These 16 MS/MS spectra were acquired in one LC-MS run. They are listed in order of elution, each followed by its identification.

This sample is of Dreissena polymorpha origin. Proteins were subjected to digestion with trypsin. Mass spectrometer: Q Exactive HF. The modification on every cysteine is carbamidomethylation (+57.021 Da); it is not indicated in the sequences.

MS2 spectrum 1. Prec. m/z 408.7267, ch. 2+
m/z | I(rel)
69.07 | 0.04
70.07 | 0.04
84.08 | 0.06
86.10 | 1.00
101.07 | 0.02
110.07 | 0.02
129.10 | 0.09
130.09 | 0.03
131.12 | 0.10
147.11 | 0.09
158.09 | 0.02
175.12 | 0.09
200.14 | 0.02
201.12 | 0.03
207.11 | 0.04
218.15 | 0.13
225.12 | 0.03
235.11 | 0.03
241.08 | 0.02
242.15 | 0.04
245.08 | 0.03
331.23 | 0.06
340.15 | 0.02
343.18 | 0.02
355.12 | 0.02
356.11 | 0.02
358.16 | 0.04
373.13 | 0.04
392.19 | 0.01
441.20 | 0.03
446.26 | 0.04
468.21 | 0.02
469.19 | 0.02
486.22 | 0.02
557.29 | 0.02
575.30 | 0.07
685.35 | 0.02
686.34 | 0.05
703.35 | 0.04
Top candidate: IQEDIAK 0.99
Backbone bonds with an ion: 5 of 6
Assignments:
y1 147.11
y2 218.15
y3 331.23
y4 446.26
y5 575.30
b2 242.15
b4 486.22
y1-H2O 129.10
y1-NH3 130.09
y2-H2O 200.14
y2-NH3 201.12
y6-H2O 685.35
y6-NH3 686.34
y6-H2O++ 343.18
b2-NH3 225.12
b4-H2O 468.21
b4-NH3 469.19
int ED 245.08
int EDI-H2O 340.15
int QED-H2O 355.12
int EDI 358.16
int QED 373.13
imm. K-NH3 84.08
imm. L/I 86.10
imm. Q 101.07

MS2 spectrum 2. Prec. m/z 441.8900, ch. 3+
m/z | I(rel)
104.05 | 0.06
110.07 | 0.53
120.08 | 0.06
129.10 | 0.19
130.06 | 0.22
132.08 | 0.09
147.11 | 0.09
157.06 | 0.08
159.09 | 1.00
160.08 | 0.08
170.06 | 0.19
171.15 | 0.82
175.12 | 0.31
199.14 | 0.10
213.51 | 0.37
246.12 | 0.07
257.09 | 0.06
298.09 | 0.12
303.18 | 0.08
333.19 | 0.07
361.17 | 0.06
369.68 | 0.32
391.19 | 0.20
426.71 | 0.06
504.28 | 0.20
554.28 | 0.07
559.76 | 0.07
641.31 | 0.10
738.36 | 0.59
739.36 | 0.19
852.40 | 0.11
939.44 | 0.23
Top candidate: VVWSNPSNHGAR 0.99
Backbone bonds with an ion: 8 of 11
Assignments:
y1 175.12
y3 303.18
y5 554.28
y6 641.31
y7 738.36
y7++ 369.68
y8 852.40
y8++ 426.71
y9 939.44
b2 199.14
y7-NH3++ 361.17
a2 171.15
imm. H 110.07
imm. W 159.09

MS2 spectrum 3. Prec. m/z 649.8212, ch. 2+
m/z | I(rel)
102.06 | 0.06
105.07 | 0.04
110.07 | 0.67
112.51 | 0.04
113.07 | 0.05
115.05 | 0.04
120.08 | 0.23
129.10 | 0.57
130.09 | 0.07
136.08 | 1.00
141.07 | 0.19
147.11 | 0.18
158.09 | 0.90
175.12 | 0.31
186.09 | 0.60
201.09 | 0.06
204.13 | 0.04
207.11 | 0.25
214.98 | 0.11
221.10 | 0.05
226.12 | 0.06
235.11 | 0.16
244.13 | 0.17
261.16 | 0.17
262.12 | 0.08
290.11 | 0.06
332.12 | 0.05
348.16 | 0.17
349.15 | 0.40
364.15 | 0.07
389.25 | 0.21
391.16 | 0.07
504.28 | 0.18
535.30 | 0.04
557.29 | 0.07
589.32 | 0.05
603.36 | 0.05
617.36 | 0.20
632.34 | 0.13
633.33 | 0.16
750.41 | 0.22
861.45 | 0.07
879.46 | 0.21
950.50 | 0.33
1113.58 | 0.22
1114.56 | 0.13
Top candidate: NAYAEFVDKNK 0.99
Backbone bonds with an ion: 9 of 10
Assignments:
y1 147.11
y2 261.16
y3 389.25
y4 504.28
y5 603.36
y6 750.41
y7 879.46
y8 950.50
y9 1113.58
y9++ 557.29
b2 186.09
b3 349.15
y1-H2O 129.10
y1-NH3 130.09
y2-NH3 244.13
y7-H2O 861.45
b3-NH3 332.12
a2 158.09
int AE 201.09
int AY-CO 207.11
int AY 235.11
int AEF 348.16
int YAE 364.15
imm. E 102.06
imm. F 120.08
imm. Y 136.08

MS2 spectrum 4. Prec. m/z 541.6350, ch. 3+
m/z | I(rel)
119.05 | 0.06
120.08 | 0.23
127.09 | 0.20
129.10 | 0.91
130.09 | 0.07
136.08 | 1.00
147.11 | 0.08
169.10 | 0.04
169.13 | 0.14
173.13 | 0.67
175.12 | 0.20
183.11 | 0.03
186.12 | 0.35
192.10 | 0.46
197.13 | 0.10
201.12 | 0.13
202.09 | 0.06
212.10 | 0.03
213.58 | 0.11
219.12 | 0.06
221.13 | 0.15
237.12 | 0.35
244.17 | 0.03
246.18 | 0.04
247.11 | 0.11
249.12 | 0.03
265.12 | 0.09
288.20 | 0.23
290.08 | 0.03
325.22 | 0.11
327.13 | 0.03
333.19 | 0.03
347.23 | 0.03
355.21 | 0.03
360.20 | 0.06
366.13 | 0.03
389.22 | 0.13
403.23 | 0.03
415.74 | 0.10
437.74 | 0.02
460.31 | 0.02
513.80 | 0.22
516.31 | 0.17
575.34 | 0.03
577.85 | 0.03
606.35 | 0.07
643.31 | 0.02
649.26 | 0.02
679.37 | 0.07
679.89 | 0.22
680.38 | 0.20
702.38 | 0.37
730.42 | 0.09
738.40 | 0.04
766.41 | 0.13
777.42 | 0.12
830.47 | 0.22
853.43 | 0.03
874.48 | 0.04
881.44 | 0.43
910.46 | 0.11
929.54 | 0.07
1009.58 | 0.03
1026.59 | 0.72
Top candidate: YTFGKPVKGEVELR 0.99
Backbone bonds with an ion: 11 of 13
Assignments:
y1 175.12
y2 288.20
y4 516.31
y6 702.38
y7 830.47
y7++ 415.74
y8 929.54
y9 1026.59
y9++ 513.80
y10++ 577.85
y11++ 606.35
y12++ 679.89
y13++ 730.42
b2 265.12
b2-H2O 247.11
a2 237.12
int PV-CO 169.13
int GK 186.12
int PV 197.13
int TF-CO 221.13
int TF 249.12
int FGK 333.19
imm. F 120.08
imm. Y 136.08
Looks chimeric with: M(ox)VICEVPPPVEHAK [z=3] - y1 147.11, y3 355.21, b3 360.20, b5 649.26, y7 777.42, y8 874.48

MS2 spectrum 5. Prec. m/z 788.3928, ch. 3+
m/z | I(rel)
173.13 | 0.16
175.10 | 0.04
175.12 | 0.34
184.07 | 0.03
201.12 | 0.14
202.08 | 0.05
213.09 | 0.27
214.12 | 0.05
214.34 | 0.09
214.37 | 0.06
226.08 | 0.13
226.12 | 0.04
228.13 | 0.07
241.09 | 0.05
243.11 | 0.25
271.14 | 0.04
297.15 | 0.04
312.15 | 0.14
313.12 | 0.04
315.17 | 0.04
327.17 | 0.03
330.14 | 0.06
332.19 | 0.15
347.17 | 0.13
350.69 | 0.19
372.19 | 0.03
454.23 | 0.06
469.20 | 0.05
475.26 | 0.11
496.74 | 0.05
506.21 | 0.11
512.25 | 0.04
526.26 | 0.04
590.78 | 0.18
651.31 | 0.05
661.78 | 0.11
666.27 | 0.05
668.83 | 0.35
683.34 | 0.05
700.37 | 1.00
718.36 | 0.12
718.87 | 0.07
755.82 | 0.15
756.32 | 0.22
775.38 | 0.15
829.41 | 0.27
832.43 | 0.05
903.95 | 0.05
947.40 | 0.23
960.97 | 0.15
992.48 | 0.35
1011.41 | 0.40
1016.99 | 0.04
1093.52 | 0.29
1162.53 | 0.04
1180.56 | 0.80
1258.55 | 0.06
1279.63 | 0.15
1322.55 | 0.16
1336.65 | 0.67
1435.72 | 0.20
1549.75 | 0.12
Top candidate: ISNQNGSLNVGVSTYEPQKGDR 0.99
Backbone bonds with an ion: 16 of 21
Assignments:
y1 175.12
y3 347.17
y4 475.26
y6 700.37
y6++ 350.69
y7 829.41
y8 992.48
y8++ 496.74
y9 1093.52
y10 1180.56
y10++ 590.78
y11 1279.63
y12 1336.65
y12++ 668.83
y13 1435.72
y13++ 718.36
y14 1549.75
y14++ 775.38
y17++ 903.95
y18++ 960.97
b2 201.12
b3 315.17
y3-NH3 330.14
y6-NH3 683.34
y10-H2O 1162.53
b3-H2O 297.15
a2 173.13
int SN-H2O 184.07
int SN 202.08
int NV 214.12
int PQ 226.12
int LN 228.13
int NQ 243.11
int NVG 271.14
int NGSL 372.19
int PQKGD 526.26

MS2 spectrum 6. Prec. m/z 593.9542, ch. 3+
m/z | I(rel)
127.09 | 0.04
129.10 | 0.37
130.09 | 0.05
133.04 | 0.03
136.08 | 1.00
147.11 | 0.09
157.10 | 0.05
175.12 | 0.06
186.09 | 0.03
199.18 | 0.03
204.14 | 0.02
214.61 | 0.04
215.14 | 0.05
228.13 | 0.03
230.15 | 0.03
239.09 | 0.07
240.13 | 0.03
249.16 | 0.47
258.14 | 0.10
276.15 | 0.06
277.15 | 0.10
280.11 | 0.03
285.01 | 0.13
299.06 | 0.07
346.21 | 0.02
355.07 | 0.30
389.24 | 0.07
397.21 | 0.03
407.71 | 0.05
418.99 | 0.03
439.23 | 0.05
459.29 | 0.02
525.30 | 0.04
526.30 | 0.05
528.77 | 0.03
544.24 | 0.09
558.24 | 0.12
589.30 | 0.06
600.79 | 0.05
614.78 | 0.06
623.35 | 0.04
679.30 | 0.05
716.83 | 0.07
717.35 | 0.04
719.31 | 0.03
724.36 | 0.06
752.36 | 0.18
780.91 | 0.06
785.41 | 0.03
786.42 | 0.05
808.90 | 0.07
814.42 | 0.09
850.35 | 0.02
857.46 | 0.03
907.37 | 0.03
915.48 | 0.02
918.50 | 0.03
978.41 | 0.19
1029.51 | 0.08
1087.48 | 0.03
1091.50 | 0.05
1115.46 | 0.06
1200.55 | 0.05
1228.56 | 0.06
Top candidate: YLANFDRDMQHLEK 0.99
Backbone bonds with an ion: 8 of 13
Assignments:
y1 147.11
y2 276.15
y3 389.24
y4 526.30
y8++ 528.77
y11++ 716.83
y12++ 752.36
y13++ 808.90
b2 277.15
y1-H2O 129.10
y1-NH3 130.09
y2-H2O 258.14
a2 249.16
int AN 186.09
imm. Y 136.08

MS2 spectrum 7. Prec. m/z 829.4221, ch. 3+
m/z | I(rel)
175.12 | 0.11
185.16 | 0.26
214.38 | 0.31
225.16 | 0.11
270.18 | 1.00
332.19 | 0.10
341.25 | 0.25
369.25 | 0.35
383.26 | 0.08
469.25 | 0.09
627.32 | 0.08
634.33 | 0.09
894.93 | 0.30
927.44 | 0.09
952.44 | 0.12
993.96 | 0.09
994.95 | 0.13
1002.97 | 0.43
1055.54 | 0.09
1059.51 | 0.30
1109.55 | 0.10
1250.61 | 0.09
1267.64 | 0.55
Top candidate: VGIVITDGTSFEPDKTAQSAHNAK 0.90
Backbone bonds with an ion: 9 of 23
Assignments:
y3 332.19
y4 469.25
y6 627.32
y12 1267.64
y12++ 634.33
y17++ 894.93
y18++ 952.44
y19++ 1002.97
y20++ 1059.51
b3 270.18
b4 369.25
y12-NH3 1250.61
y19-H2O++ 993.96
a4 341.25
int GIVI 383.26

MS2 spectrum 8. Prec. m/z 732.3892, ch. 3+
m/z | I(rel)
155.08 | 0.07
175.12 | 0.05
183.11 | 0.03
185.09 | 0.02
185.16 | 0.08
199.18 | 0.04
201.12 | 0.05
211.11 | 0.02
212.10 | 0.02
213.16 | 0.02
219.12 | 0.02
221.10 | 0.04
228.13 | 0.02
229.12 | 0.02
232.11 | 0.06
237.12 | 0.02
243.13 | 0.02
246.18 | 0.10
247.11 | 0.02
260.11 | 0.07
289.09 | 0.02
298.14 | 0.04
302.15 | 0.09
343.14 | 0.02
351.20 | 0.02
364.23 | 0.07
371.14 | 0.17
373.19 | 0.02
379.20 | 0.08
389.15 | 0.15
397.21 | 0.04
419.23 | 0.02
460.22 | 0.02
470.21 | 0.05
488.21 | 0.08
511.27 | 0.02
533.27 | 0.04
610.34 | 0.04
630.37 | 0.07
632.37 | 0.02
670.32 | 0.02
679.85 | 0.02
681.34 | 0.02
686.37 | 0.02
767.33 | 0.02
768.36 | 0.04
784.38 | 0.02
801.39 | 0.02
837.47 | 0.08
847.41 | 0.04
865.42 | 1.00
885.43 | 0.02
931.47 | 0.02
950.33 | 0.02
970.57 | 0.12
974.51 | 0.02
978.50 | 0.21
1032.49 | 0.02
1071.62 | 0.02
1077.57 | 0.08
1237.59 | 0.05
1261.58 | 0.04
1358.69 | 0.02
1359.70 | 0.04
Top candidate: IIHM(ox)VLNPSAEHTFTLEVK 0.90
Backbone bonds with an ion: 7 of 18
Assignments:
y2 246.18
y8 974.51
b3 364.23
b4 511.27
b5 610.34
b7 837.47
b12 1358.69
b12++ 679.85
a2 199.18
Looks chimeric with: VIPGFMCQGGDFTNHNGTGGK [z=3] - b2 213.16, y5 419.23, y6 533.27, y7 670.32, y10 1032.49

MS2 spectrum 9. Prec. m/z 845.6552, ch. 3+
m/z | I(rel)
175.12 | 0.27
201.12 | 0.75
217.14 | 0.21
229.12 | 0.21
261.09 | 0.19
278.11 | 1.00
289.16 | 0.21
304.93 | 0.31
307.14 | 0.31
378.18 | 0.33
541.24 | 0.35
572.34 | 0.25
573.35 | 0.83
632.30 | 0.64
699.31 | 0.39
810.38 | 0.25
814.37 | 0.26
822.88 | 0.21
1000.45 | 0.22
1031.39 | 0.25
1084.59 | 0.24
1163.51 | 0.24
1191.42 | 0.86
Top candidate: YNYQGVDMNCVCGCDGTYACK 0.90
Backbone bonds with an ion: 7 of 20
Assignments:
y2 307.14
y3 378.18
y4 541.24
y6 699.31
y9 1031.39
y10 1191.42
b2 278.11
b2-NH3 261.09

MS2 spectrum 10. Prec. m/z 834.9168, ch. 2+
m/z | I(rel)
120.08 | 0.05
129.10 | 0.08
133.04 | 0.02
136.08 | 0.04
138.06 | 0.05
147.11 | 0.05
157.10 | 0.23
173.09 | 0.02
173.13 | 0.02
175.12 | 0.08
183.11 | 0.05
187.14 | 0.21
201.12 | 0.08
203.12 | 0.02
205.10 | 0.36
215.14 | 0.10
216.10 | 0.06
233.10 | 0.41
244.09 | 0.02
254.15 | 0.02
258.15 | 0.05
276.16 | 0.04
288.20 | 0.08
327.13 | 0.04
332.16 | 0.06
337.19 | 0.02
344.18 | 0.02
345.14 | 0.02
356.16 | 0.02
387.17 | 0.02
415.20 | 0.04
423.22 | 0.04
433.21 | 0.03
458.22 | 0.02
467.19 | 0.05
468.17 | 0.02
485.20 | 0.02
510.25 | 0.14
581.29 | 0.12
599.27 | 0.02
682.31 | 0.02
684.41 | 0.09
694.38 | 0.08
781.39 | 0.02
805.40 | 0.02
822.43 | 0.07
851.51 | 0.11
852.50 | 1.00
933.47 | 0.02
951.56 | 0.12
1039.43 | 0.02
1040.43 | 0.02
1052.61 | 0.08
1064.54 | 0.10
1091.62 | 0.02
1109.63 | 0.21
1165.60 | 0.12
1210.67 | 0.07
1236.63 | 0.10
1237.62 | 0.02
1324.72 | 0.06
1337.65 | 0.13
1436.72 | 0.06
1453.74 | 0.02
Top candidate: TMVTATNQQLASFEK 0.99
Backbone bonds with an ion: 12 of 14
Assignments:
y1 147.11
y2 276.16
y3 423.22
y4 510.25
y5 581.29
y6 694.38
y7 822.43
y9 1064.54
y10 1165.60
y11 1236.63
y12 1337.65
y13 1436.72
b2 233.10
b3 332.16
b4 433.21
y1-H2O 129.10
y2-H2O 258.15
y7-NH3 805.40
y8-NH3 933.47
b4-H2O 415.20
a2 205.10
imm. F 120.08

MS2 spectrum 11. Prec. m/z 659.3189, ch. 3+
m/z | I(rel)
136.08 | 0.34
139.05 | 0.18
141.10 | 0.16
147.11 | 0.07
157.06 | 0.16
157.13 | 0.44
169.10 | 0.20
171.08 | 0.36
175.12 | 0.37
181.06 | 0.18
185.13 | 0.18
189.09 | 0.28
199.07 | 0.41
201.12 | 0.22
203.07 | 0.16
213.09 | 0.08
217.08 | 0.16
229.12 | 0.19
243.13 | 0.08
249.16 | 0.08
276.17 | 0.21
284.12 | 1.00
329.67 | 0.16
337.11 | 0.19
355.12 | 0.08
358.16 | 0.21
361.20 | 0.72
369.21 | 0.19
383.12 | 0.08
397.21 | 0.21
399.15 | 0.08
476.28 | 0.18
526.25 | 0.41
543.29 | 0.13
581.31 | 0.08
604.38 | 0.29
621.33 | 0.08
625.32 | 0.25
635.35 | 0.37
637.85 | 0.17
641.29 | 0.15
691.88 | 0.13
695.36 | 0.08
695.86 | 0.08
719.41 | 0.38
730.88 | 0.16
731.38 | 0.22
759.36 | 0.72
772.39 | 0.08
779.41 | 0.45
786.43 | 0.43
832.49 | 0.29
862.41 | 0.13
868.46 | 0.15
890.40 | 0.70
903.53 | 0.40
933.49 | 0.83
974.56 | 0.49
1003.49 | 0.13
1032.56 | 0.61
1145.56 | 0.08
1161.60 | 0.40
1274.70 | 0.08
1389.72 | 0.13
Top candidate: ESSDPADLEVFKPAEWR 0.99
Backbone bonds with an ion: 12 of 16
Assignments:
y1 175.12
y2 361.20
y5++ 329.67
y6 786.43
y7 933.49
y8 1032.56
y9 1161.60
y9++ 581.31
y10 1274.70
y10++ 637.85
y11 1389.72
y11++ 695.36
y12++ 730.88
y13++ 779.41
b2 217.08
y5-NH3 641.29
b2-H2O 199.07
a2 189.09
int DPA 284.12
int DLE 358.16
int PADL 397.21
int DPAD 399.15
int PADLE 526.25
int PADLEV 625.32
y11++ isotope 695.86
y12++ isotope 731.38

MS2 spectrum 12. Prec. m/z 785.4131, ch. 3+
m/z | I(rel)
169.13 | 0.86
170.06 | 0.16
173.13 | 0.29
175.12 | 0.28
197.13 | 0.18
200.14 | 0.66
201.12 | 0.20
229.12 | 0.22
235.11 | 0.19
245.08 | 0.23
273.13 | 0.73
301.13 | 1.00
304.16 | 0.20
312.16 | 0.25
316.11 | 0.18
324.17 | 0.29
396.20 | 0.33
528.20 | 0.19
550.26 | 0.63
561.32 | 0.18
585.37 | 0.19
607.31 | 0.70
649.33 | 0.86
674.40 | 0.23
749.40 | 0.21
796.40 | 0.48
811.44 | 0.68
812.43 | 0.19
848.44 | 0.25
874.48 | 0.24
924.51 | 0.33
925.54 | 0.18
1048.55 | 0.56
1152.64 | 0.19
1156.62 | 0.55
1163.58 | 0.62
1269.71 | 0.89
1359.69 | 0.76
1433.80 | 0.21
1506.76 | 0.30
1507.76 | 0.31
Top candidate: AKPDISHVFPVDSSAELSDIVK 0.90
Backbone bonds with an ion: 9 of 21
Assignments:
y5 561.32
y6 674.40
y8 874.48
y10 1048.55
y11 1163.58
y13 1359.69
y14 1506.76
b2 200.14
b7 749.40
int PVD 312.16
int SHV 324.17
int PDISH 550.26
int PDISHV 649.33
y14 isotope 1507.76

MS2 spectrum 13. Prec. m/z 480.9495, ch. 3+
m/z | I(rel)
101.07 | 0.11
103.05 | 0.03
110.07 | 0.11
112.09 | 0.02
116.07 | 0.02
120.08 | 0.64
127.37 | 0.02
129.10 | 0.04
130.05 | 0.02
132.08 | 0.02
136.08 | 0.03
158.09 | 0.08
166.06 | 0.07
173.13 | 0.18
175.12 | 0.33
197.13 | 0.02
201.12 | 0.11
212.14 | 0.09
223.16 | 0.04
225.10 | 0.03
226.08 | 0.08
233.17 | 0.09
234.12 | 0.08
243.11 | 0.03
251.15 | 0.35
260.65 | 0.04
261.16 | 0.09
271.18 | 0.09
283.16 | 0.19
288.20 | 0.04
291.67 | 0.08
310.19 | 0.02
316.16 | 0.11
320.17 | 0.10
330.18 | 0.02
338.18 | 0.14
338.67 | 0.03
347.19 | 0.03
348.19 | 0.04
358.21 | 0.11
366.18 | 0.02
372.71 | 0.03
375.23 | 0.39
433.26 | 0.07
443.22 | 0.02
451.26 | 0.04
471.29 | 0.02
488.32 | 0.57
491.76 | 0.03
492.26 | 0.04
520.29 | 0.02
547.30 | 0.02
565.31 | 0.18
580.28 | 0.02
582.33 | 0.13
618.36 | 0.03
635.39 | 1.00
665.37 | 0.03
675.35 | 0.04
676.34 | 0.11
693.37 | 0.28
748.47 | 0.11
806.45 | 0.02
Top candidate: LHSLNQLFLSIR 0.99
Backbone bonds with an ion: 10 of 11
Assignments:
y1 175.12
y2 288.20
y3 375.23
y4 488.32
y5 635.39
y6 748.47
b2 251.15
b3 338.18
b4 451.26
b5 565.31
b5++ 283.16
b6 693.37
b6++ 347.19
b7 806.45
y1-NH3 158.09
y2-NH3 271.18
y3-NH3 358.21
y4-NH3 471.29
y5-NH3 618.36
b3-H2O 320.17
b4-H2O 433.26
b5-H2O 547.30
b6-H2O 675.35
b6-NH3 676.34
b6-NH3++ 338.67
a2 223.16
a3 310.19
a6 665.37
int SL-CO 173.13
int SL 201.12
int HS 225.10
int LF-CO 233.17
int NQ 243.11
int LF 261.16
int FLS-H2O 330.18
int FLS 348.19
imm. Q 101.07
imm. H 110.07
imm. R-NH3 112.09
imm. F 120.08

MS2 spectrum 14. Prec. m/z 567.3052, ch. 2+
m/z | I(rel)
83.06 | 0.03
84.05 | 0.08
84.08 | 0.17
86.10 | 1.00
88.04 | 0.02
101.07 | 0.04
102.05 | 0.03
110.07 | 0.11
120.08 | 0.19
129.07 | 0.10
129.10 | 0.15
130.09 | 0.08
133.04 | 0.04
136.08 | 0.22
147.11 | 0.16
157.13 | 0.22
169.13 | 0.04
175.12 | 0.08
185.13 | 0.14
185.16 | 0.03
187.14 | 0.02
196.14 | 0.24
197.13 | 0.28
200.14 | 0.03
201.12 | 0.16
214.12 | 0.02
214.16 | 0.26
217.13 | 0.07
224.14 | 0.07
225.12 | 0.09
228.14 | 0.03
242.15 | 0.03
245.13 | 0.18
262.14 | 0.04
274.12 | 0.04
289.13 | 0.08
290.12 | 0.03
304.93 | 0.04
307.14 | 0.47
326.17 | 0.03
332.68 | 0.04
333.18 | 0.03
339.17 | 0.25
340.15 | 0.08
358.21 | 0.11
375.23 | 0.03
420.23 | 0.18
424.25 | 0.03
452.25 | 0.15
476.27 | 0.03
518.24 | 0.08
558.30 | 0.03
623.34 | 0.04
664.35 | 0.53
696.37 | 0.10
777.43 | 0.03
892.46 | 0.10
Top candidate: QIDIPFLCK 0.99
Backbone bonds with an ion: 6 of 8
Assignments:
y1 147.11
y2 307.14
y3 420.23
y5 664.35
y5++ 332.68
y6 777.43
y7 892.46
b2 242.15
y1-H2O 129.10
y1-NH3 130.09
y2-H2O 289.13
y2-NH3 290.12
b2-H2O 224.14
b2-NH3 225.12
b3-H2O 339.17
b3-NH3 340.15
b4-H2O 452.25
b6-H2O 696.37
a1 101.07
a2 214.16
prec-H2O++ 558.30
int PF-CO 217.13
int PF 245.13
int LC 274.12
int DIP 326.17
int IPF 358.21
int PFLC 518.24
imm. Q-NH3 84.05
imm. K-NH3 84.08
imm. L/I 86.10
imm. D 88.04
imm. F 120.08
imm. C(cam) 133.04

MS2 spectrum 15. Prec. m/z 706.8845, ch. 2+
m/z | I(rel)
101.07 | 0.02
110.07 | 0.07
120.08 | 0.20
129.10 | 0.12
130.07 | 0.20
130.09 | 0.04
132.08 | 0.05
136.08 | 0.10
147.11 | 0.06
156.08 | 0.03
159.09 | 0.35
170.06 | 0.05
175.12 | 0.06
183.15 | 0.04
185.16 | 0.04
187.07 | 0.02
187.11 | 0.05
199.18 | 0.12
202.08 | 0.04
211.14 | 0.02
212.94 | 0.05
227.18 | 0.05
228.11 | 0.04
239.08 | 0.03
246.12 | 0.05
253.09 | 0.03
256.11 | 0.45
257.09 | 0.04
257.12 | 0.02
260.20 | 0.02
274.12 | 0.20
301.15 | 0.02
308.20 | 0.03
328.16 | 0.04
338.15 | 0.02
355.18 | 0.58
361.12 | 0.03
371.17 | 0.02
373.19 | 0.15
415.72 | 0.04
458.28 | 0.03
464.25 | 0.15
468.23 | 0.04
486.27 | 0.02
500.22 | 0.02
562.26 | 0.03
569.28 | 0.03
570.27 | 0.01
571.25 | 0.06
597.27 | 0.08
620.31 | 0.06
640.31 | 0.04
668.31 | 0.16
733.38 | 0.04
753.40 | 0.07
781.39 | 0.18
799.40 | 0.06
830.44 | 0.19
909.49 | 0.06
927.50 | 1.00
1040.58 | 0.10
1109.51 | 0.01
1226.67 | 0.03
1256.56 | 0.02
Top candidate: WSVLPPLCEAIK 0.99
Backbone bonds with an ion: 9 of 11
Assignments:
y1 147.11
y2 260.20
y5 620.31
y6 733.38
y7 830.44
y7++ 415.72
y8 927.50
y8++ 464.25
y9 1040.58
y11 1226.67
b2 274.12
b3 373.19
b4 486.27
y1-H2O 129.10
y1-NH3 130.09
y8-H2O 909.49
b2-H2O 256.11
b3-H2O 355.18
a2 246.12
a4 458.28
int LP-CO 183.15
int SV 187.11
int LP 211.14
int LPP 308.20
int CEA 361.12
int PLC 371.17
int PPLC 468.23
int PLCE 500.22
int PLCEA 571.25
int PPLCE 597.27
int PPLCEA 668.31
imm. W 159.09

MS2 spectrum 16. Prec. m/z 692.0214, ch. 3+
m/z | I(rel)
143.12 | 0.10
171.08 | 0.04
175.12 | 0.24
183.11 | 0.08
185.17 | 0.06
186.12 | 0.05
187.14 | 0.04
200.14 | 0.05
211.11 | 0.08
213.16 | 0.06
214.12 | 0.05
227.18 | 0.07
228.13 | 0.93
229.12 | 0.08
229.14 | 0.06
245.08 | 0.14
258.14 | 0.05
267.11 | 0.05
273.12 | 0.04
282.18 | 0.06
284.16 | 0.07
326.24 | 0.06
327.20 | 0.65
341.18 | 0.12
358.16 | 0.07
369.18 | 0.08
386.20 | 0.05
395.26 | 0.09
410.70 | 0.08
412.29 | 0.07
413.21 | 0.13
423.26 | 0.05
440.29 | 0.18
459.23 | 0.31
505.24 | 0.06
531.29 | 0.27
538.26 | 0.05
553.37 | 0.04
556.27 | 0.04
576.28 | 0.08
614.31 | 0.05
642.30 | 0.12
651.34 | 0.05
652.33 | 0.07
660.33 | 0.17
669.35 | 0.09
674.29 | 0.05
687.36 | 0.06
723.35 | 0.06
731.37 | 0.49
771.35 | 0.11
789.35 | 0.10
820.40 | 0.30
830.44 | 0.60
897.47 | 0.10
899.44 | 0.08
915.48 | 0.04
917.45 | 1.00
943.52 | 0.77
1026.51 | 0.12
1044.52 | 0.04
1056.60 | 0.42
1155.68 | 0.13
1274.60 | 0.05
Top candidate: QSGISTLLDEIPPFYHEK 0.99
Backbone bonds with an ion: 11 of 17
Assignments:
y3 413.21
y4 576.28
y5 723.35
y6 820.40
y6++ 410.70
y7 917.45
y7++ 459.23
y10 1274.60
b3 273.12
b4 386.20
b7 687.36
b9 915.48
b10 1044.52
y2-H2O 258.14
y7-H2O 899.44
b4-NH3 369.18
b6-H2O 556.27
b7-H2O 669.35
b9-H2O 897.47
b10-H2O 1026.51
int LDE 358.16
int PPFY 505.24
int PPFYH 642.30
int PFYHE 674.29
int PPFYHE 771.35
Looks chimeric with: LNVILVAEGAIDR [z=2] - y1 175.12, b2 228.13, b3 327.20, b4 440.29, y5 531.29, b5 553.37, y6 660.33, y7 731.37, y8 830.44, y9 943.52, y10 1056.60, y11 1155.68